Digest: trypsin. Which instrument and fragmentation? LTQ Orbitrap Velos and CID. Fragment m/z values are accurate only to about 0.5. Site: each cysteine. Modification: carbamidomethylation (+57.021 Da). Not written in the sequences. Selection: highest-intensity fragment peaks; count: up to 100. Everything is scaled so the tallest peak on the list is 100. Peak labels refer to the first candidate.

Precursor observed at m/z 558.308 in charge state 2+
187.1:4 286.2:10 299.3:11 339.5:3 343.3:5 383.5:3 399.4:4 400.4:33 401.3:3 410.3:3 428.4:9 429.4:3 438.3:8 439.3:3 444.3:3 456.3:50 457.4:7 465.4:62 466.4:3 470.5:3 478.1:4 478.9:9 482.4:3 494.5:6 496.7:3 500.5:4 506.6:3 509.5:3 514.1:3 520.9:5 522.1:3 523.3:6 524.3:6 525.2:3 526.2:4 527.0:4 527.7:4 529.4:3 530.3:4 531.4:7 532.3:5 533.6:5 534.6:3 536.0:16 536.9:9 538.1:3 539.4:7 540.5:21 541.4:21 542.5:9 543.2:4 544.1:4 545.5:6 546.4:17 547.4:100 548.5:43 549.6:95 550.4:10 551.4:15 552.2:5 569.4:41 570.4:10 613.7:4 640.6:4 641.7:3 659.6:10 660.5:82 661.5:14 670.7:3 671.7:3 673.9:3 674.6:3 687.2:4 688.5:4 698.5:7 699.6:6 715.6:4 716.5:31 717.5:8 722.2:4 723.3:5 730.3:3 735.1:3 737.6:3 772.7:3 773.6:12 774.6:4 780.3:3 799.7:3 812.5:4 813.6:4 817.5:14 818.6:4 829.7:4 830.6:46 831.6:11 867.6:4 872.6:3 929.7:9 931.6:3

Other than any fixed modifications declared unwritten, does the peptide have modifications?
Yes. What should be reported: a heavy SILAC label on R10.

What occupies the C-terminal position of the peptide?
Arginine [R].

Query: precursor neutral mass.
Using (m/z − 1.00728) × 2, the mass is 1114.601 Da.

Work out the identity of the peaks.
299.3 is y2; 400.4 is y3; 547.4 is y4; 660.5 is y5; 773.6 is y6; 830.6 is y7; 929.7 is y8; 465.4 is y8^2; 187.1 is b2; 286.2 is b3; 343.3 is b4; 456.3 is b5; 569.4 is b6; 716.5 is b7; 817.5 is b8; 931.6 is b9; 813.6 is y7-17; 438.3 is b5-18; 551.4 is b6-18; 698.5 is b7-18; 428.4 is a5; 541.4 is a6; 549.6 is prec-18^2; 401.3 is y3 13C; 439.3 is b5-18 13C; 457.4 is b5 13C; 548.5 is y4 13C; 552.2 is b6-18 13C; 570.4 is b6 13C; 661.5 is y5 13C; 717.5 is b7 13C; 774.6 is y6 13C; 818.6 is b8 13C; 831.6 is y7 13C

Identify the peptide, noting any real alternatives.
GEVGLLFTNR[Label:13C(6)15N(4)] - 0.99

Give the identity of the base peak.
mz=547.4; ion=y4; description=the last 4 residues (FTNR), charge 1+

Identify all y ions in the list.
y2, y3, y4, y5, y6, y7 and y8.

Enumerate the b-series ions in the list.
b2, b3, b4, b5, b6, b7, b8 and b9.

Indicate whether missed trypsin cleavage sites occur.
Count: 0.